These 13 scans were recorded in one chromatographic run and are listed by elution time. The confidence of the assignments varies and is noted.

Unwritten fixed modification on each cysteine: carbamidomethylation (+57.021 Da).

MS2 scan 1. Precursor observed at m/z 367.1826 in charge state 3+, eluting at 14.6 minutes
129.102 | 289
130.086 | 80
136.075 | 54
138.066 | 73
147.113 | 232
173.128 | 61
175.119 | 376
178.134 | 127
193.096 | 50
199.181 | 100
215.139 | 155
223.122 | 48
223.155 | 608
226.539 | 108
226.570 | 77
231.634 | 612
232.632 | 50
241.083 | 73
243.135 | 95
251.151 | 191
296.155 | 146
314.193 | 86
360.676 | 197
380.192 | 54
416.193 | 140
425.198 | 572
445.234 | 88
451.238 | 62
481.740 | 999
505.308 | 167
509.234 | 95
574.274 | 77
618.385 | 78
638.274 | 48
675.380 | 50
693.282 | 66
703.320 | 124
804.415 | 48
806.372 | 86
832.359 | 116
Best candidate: HIEEEMRR 99%
Molecular formula: C44H74N16O15S; Precursor error: +1.8 ppm; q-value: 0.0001; Protein: ATPase with chaperone activity, ATP-binding subunit (Ferpe_0227, H9UA35); Residues: 620-627; Organism: Fervidobacterium pennivorans; Order not fixed by the main ion series: M6-R7
Peak identities: 175.12 = y1, 215.14 = int(IE-CO), 223.12 = y3-NH3 2+, 223.16 = a2, 231.63 = y3 2+, 243.14 = int(IE), 251.15 = b2, 296.16 = y4 2+, 314.19 = y2-NH3, 360.68 = y5 2+, 380.19 = b3, 416.19 = y6-H2O 2+, 425.20 = y6 2+, 445.23 = y3-NH3, 481.74 = y7 2+, 509.23 = b4, 574.27 = y4-NH3, 638.27 = b5, 703.32 = y5-NH3, 832.36 = y6-NH3

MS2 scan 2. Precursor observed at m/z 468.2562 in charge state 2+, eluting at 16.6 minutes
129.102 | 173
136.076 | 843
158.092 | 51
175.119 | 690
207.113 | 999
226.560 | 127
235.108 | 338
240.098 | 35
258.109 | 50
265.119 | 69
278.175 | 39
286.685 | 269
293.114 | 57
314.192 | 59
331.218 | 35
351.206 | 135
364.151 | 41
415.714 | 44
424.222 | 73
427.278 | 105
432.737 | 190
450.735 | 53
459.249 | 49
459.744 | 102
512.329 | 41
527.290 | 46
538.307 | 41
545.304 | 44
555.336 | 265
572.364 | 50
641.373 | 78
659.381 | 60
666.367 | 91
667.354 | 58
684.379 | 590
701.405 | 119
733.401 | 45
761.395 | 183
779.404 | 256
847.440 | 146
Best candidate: AYEQLRR 99%
Molecular formula: C40H66N14O12; Precursor error: -0.7 ppm; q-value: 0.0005; Protein: Cobalamin biosynthesis protein CobQ (Ferpe_0347, H9UAE5); Residues: 137-143; Organism: Fervidobacterium pennivorans; Order not fixed by the main ion series: Q4-L5
Peak identities: 136.08 = immonium Y, 158.09 = y1-NH3, 175.12 = y1, 207.11 = a2, 235.11 = b2, 240.10 = int(EQ-H2O), 258.11 = int(EQ), 265.12 = int(YE-CO), 278.18 = y4-NH3 2+, 286.69 = y4 2+, 293.11 = int(YE), 314.19 = y2-NH3, 331.22 = y2, 351.21 = y5 2+, 364.15 = b3, 424.22 = y6-NH3 2+, 427.28 = y3-NH3, 432.74 = y6 2+, 459.25 = prec-H2O 2+, 459.74 = prec-NH3 2+, 527.29 = int(EQLR), 555.34 = y4-NH3, 572.36 = y4, 684.38 = y5-NH3, 701.41 = y5, 733.40 = a6, 761.40 = b6, 847.44 = y6-NH3

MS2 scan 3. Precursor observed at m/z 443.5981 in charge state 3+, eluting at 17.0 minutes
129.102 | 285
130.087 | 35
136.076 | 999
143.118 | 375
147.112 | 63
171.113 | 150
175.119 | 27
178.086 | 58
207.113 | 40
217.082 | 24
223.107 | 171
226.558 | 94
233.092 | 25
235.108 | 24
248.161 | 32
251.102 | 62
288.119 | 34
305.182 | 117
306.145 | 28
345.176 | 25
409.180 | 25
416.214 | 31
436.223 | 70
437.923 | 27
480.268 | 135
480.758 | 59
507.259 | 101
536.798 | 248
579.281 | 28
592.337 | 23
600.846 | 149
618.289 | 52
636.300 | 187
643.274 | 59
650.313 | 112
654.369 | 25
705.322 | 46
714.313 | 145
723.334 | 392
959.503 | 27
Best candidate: KKIFGTPERPR 99%
Molecular formula: C60H101N19O15; Precursor error: +0.0 ppm; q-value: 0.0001; Protein: Large ribosomal subunit protein uL18 (rplR, H9UD81); Residues: 20-30; Organism: Fervidobacterium pennivorans; Order not fixed by the main ion series: F4-T6, P7-P10
Peak identities: 129.10 = b2 2+, 175.12 = y1, 437.92 = prec-NH3 3+, 536.80 = y9 2+, 592.34 = y10-NH3 2+, 600.85 = y10 2+, 654.37 = y5, 959.50 = y8
Likely co-fragmented peptide: YSEAMGTK (2+), giving 147.11 = y1, 248.16 = y2, 251.10 = b2, 305.18 = y3, 436.22 = y4, 507.26 = y5, 636.30 = y6, 723.33 = y7

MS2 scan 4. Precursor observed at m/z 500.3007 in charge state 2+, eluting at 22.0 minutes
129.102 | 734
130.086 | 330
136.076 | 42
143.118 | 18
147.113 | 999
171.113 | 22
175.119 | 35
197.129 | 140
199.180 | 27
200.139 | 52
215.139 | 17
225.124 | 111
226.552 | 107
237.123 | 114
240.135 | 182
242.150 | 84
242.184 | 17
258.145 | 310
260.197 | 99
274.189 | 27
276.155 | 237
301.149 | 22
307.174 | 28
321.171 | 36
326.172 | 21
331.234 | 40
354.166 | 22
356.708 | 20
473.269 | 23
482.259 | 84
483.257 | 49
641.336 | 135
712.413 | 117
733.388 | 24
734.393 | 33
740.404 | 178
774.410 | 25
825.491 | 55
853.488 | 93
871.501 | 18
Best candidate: NIREQVLK 90%
Molecular formula: C43H78N14O13; Precursor error: -0.4 ppm; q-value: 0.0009; Protein: Glycosyl transferase (Ferpe_1859, H9UEG6); Residues: 292-299; Organism: Fervidobacterium pennivorans; Order not fixed by the main ion series: N1-Q5
Peak identities: 129.10 = y1-H2O, 130.09 = y1-NH3, 147.11 = y1, 200.14 = a2, 242.18 = y2-H2O, 260.20 = y2, 321.17 = b5 2+, 641.34 = b5, 712.41 = a6, 740.40 = b6, 825.49 = a7, 853.49 = b7

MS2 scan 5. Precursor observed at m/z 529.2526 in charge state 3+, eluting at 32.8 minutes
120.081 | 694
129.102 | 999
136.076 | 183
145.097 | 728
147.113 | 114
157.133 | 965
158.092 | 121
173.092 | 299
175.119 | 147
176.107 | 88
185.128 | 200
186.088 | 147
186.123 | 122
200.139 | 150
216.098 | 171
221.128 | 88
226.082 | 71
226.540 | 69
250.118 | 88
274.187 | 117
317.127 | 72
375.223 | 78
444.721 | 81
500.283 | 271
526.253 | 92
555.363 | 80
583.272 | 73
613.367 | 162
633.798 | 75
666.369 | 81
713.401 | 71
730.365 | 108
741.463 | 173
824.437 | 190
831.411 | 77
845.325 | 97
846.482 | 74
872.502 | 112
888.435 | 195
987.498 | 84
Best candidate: TAFTNYGTGHIM[+15.9949]TR 99%
Molecular formula: C68H104N20O22S; Precursor error: +0.3 ppm; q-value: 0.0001; Protein: Maltose/maltodextrin transport system permease protein (Ferpe_0983, H9UC50); Residues: 81-94; Organism: Fervidobacterium pennivorans; Order not fixed by the main ion series: T1-A2, G9-T13
Peak identities: 120.08 = immonium F, 136.08 = immonium Y, 145.10 = a2, 158.09 = y1-NH3, 173.09 = b2, 175.12 = y1, 216.10 = int(GTG), 444.72 = y8 2+, 526.25 = y9 2+, 583.27 = y10 2+, 633.80 = y11 2+, 666.37 = y6-CH4SO, 730.37 = y6, 824.44 = y8-CH4SO, 831.41 = y7, 888.44 = y8, 987.50 = y9-CH4SO

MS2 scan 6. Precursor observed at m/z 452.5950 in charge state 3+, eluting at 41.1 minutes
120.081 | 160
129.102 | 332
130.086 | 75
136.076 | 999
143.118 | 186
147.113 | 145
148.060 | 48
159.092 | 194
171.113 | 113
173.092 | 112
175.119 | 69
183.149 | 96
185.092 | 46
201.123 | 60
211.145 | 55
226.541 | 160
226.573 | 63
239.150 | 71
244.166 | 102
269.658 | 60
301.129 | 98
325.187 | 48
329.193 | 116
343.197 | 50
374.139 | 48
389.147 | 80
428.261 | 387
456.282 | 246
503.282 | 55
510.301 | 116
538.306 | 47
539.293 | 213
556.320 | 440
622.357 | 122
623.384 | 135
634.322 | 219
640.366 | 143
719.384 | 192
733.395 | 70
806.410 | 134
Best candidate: KVAGPGLVMEQVK 90%
Molecular formula: C60H106N16O17S; Precursor error: -0.8 ppm; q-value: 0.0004; Protein: Theronine dehydrogenase-like Zn-dependent dehydrogenase (Ferpe_1637, H9UDV2); Residues: 16-28; Organism: Fervidobacterium pennivorans; Order not fixed by the main ion series: K1-G6, E10-V12
Peak identities: 129.10 = y1-H2O, 130.09 = y1-NH3, 147.11 = y1, 211.15 = b2-NH3, 503.28 = y4, 510.30 = b6, 623.38 = b7, 634.32 = y5, 733.40 = y6

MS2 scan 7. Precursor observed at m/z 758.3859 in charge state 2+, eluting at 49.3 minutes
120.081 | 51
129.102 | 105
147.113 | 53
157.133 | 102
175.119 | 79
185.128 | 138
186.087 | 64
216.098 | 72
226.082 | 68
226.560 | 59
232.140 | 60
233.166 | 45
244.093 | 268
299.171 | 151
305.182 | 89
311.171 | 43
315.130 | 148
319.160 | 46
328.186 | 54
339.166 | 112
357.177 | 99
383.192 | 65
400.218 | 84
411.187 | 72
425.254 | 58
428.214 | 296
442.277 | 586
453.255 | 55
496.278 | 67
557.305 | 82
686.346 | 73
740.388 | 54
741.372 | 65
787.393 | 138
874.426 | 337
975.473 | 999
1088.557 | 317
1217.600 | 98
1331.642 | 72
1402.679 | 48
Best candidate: IANEITSTEDPIGR 99%
Molecular formula: C63H106N18O25; Precursor error: -0.3 ppm; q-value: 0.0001; Protein: DNA 3'-5' helicase (Ferpe_0950, H9UC17); Residues: 447-460; Organism: Fervidobacterium pennivorans; Order not fixed by the main ion series: P11-I12
Peak identities: 157.13 = a2, 175.12 = y1, 185.13 = b2, 186.09 = int(AN), 216.10 = int(NE-CO), 226.08 = int(NE-H2O), 232.14 = y2, 244.09 = int(NE), 299.17 = b3, 315.13 = int(ANE), 339.17 = int(NEI-H2O), 357.18 = int(NEI), 383.19 = int(DPIG), 400.22 = a4, 411.19 = b4-NH3, 425.25 = y4-NH3, 428.21 = b4, 442.28 = y4, 557.31 = y5, 686.35 = y6, 787.39 = y7, 874.43 = y8, 975.47 = y9, 1088.56 = y10, 1217.60 = y11, 1331.64 = y12, 1402.68 = y13

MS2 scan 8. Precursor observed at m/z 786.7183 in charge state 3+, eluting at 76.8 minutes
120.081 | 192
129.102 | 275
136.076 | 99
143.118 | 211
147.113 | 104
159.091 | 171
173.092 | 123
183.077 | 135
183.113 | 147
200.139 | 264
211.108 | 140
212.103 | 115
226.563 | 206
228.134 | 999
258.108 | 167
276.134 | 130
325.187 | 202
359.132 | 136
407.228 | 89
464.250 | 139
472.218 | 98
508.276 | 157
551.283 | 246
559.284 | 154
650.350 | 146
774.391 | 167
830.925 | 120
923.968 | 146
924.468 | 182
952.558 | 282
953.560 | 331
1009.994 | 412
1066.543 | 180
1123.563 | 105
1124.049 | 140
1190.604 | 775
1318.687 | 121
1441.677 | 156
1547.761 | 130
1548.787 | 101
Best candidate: EAGIGTFQIFQETYHQPTYK 60%
Peak identities: 120.08 = immonium F, 129.10 = y1-H2O, 136.08 = immonium Y, 147.11 = y1, 173.09 = a2, 183.08 = b2-H2O, 258.11 = b3, 508.28 = y4, 1441.68 = y11
Likely co-fragmented peptide: INIGDWINDKPSEQVVSGPYK (3+), giving 228.13 = b2, 407.23 = y3, 464.25 = y4, 551.28 = y5, 650.35 = y6, 1190.60 = y11, 1547.76 = y14

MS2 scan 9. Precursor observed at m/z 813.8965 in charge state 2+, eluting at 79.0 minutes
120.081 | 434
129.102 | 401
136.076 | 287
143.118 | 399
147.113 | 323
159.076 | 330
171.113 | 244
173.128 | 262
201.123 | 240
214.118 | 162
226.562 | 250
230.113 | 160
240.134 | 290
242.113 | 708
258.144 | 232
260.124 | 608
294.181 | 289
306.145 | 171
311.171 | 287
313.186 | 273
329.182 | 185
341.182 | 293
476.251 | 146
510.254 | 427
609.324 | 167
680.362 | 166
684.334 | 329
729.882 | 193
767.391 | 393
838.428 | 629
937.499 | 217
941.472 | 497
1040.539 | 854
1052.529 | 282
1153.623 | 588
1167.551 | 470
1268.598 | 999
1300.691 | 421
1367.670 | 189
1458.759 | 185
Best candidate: TGTVTDDVASAVSEFK 99%
Molecular formula: C69H111N17O28; Precursor error: +0.0 ppm; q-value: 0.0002; Protein: Large ribosomal subunit protein uL1 (rplA, H9UCM6); Residues: 143-158; Organism: Fervidobacterium pennivorans; Order not fixed by the main ion series: T1-G2, S13-E14
Peak identities: 120.08 = immonium F, 129.10 = y1-H2O, 143.12 = int(VA-CO), 147.11 = y1, 159.08 = b2, 171.11 = int(VA), 173.13 = int(TV-CO), 201.12 = int(TV), 230.11 = int(ASA), 240.13 = int(GTV-H2O), 242.11 = b3-H2O, 258.14 = int(GTV), 260.12 = b3, 294.18 = y2, 329.18 = int(VASA), 341.18 = b4-H2O, 510.25 = y4, 609.32 = y5, 680.36 = y6, 684.33 = y13 2+, 767.39 = y7, 838.43 = y8, 937.50 = y9, 1052.53 = y10, 1167.55 = y11, 1268.60 = y12, 1367.67 = y13

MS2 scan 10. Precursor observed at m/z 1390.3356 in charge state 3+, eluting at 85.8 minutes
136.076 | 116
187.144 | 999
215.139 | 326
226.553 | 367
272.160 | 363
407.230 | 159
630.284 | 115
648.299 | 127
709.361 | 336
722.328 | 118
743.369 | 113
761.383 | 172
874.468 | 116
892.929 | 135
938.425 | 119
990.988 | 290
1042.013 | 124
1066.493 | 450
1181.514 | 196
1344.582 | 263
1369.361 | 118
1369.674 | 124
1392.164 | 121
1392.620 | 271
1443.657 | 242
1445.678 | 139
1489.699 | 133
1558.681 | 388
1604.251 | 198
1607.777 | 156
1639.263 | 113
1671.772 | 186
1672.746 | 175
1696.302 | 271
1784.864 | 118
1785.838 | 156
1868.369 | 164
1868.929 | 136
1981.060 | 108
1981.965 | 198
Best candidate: TIGYSGSILATQSAKEFEGM[+15.9949]TPVLIDVYDQNDNRYEK 90%
Molecular formula: C182H282N46O64S; Precursor error: -2.3 ppm; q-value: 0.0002; Protein: Uncharacterized protein (Ferpe_1343, H9UD27); Residues: 464-500; Organism: Fervidobacterium pennivorans; Order not fixed by the main ion series: T1-I2, Y4-L9, A10-S13, A14-T21, P22-V23, N31-D32, N33-K37
Peak identities: 136.08 = immonium Y, 187.14 = a2, 215.14 = b2, 272.16 = b3, 648.30 = b7-H2O, 709.36 = y5, 722.33 = y11 2+, 761.38 = b8-H2O, 874.47 = b9-H2O, 892.93 = y14 2+, 938.43 = y7, 990.99 = y16 2+, 1066.49 = y8, 1181.51 = y9, 1344.58 = y10, 1443.66 = y11, 1445.68 = y24 2+, 1558.68 = y12, 1607.78 = b30-NH3 2+, 1639.26 = y28 2+, 1671.77 = y13, 1784.86 = y14

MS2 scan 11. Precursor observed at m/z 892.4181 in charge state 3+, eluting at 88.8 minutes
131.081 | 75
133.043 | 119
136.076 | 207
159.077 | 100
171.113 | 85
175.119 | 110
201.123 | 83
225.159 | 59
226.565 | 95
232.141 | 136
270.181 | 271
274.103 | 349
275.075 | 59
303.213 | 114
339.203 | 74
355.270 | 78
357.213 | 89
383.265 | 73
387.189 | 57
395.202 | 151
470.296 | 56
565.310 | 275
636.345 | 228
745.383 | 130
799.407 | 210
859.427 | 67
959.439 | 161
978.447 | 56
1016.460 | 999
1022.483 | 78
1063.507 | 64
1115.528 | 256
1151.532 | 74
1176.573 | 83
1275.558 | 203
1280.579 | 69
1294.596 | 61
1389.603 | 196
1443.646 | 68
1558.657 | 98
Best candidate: SADLYGILNGIDYEEYNPETDKR 99%
Molecular formula: C117H175N29O43; Precursor error: -2.8 ppm; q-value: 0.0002; Protein: Glycogen synthase (glgA, H9UAQ9); Residues: 245-267; Organism: Fervidobacterium pennivorans; Order not fixed by the main ion series: G6-I7, L8-I11, P18-D21
Peak identities: 131.08 = a2, 136.08 = immonium Y, 159.08 = b2, 175.12 = y1, 274.10 = b3, 303.21 = y2, 387.19 = b4, 745.38 = y6, 859.43 = y7, 978.45 = y16 2+, 1022.48 = y8, 1063.51 = y18 2+, 1151.53 = y9, 1280.58 = y10, 1294.60 = y22 2+, 1443.65 = y11, 1558.66 = y12

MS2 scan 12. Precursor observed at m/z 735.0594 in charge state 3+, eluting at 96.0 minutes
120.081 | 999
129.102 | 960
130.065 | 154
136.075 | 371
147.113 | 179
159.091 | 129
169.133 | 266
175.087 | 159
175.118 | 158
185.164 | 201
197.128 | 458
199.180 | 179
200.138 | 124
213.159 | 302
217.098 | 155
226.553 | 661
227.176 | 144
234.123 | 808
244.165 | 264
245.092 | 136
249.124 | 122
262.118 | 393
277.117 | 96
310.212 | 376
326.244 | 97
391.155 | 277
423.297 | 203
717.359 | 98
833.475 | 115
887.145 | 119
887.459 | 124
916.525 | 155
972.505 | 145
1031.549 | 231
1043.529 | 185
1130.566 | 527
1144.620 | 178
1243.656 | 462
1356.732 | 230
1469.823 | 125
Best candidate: NFEFPVLIISAEEDNIKPK 99%
Molecular formula: C102H159N23O31; Precursor error: -0.4 ppm; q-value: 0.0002; Protein: Hydrolase or acyltransferase of alpha/beta superfamily (Ferpe_1695, H9UE10); Residues: 213-231; Organism: Fervidobacterium pennivorans; Order not fixed by the main ion series: N1-F2, P5-V6, E12-K17
Peak identities: 120.08 = immonium F, 129.10 = y1-H2O, 147.11 = y1, 169.13 = int(PV-CO), 185.16 = int(VL-CO), 197.13 = int(PV), 199.18 = int(LI-CO), 213.16 = int(VL), 227.18 = int(LI), 234.12 = a2, 244.17 = y2, 245.09 = b2-NH3, 249.12 = int(FE-CO), 262.12 = b2, 277.12 = int(FE), 310.21 = int(PVL), 326.24 = int(VLI), 391.16 = b3, 423.30 = int(PVLI), 833.48 = y15 2+, 972.51 = y8, 1043.53 = y9, 1130.57 = y10, 1243.66 = y11, 1356.73 = y12, 1469.82 = y13

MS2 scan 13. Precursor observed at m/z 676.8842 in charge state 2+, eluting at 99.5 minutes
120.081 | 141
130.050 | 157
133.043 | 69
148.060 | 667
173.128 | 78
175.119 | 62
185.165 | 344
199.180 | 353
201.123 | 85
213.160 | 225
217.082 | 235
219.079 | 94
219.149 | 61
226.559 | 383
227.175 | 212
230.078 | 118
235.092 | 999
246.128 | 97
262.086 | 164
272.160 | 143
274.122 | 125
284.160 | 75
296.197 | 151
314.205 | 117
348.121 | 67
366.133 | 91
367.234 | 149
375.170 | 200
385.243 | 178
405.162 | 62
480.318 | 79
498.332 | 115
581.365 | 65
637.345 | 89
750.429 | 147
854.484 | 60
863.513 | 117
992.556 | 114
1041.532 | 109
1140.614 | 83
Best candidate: VIVFDVFSLWK 60%
Peak identities: 120.08 = immonium F, 185.17 = a2, 213.16 = b2, 1041.53 = y8, 1140.61 = y9
Likely co-fragmented peptide: DGGMEIIWYLR (2+), giving 175.12 = y1, 230.08 = b3, 637.35 = y4, 750.43 = y5, 863.51 = y6, 992.56 = y7

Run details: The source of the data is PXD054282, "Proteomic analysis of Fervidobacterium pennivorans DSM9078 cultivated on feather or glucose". The sample is from Fervidobacterium pennivorans DSM 9078. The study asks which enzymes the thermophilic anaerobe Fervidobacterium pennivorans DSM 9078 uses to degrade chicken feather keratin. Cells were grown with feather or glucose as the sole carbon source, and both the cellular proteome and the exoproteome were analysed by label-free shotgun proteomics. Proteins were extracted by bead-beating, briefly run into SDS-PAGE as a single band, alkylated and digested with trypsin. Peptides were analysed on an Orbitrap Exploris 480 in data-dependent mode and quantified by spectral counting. Sample conditions: strain: DSM 9078; genome: CP003260. Digestion of the proteins employed trypsin. These spectra were measured on Orbitrap Exploris 480.